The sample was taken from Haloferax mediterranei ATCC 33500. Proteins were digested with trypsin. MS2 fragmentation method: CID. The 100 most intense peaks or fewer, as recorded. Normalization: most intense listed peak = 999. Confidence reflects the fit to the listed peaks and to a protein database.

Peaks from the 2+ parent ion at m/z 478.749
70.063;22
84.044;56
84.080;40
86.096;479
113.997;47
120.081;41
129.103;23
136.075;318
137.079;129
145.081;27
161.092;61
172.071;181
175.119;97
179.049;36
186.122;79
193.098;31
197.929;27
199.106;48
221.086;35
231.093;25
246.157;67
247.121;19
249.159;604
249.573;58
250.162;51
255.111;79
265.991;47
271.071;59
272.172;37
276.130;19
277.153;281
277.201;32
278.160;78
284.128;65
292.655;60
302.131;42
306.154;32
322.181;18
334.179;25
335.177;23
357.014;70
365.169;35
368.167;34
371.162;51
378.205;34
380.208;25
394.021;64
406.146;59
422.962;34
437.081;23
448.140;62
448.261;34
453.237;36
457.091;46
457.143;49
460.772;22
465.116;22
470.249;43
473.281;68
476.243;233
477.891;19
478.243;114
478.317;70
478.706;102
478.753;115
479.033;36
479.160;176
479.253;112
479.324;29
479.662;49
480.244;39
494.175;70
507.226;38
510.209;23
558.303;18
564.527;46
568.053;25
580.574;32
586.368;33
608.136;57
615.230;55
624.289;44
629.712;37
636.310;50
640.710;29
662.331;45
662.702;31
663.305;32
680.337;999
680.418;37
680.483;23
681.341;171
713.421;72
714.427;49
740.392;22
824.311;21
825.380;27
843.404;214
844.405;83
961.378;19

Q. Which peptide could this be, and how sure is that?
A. LYGFTEAR
Confidence in the match: good, 90%
Other possibilities: -

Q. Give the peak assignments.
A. {"84.044": "imm E-H2O", "86.096": "imm L/I", "120.081": "imm F", "136.075": "imm Y", "175.119": "y(1)+", "246.157": "y(2)+", "249.159": "a(2)+", "250.162": "a(2)+ isotope", "277.153": "b(2)+", "334.179": "b(3)+", "476.243": "y(4)+", "662.331": "y(6)-H2O+", "663.305": "y(6)-NH3+", "680.337": "y(6)+", "681.341": "y(6)+ isotope", "825.380": "y(7)-H2O+", "843.404": "y(7)+", "844.405": "y(7)+ isotope"}